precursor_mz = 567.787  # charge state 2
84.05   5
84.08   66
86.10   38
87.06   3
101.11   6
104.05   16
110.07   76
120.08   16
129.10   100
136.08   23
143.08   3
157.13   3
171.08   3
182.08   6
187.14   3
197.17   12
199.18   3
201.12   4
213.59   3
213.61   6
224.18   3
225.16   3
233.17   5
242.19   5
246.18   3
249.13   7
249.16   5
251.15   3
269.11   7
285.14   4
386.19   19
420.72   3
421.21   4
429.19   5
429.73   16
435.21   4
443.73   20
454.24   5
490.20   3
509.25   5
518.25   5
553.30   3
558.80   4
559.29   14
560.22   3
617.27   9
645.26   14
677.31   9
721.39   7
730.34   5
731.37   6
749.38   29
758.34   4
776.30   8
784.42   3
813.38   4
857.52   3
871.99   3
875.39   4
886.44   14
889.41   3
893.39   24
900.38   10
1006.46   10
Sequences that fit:
* KLSESGFHMV	firm
Modifications: none
Explained intensity: 57%
Cleavages seen: 6 of 9
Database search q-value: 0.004
Annotated peaks: 249.13 y2, 386.19 y3, 677.31 y6, 893.39 y8, 1006.46 y9, 242.19 b2, 749.38 b7, 886.44 b8, 443.73 b8²⁺, 509.25 b9²⁺, 224.18 b2-H2O, 225.16 b2-NH3, 731.37 b7-H2O, 435.21 b8-NH3²⁺, 101.11 a1, 721.39 a7, 201.12 LS internal, 269.11 HM internal, 285.14 FH internal, 429.19 SGFH internal, 84.05 immonium E-H2O, 84.08 immonium K-NH3, 86.10 immonium L/I, 104.05 immonium M, 110.07 immonium H, 120.08 immonium F

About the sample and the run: The biological source of the sample is Homo sapiens. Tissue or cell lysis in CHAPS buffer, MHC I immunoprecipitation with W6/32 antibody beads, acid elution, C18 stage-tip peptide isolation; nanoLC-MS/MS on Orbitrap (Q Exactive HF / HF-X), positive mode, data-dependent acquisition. Experimental condition: extract: MHC class I immunoprecipitated peptides. No protease step here; the peptides were measured undigested.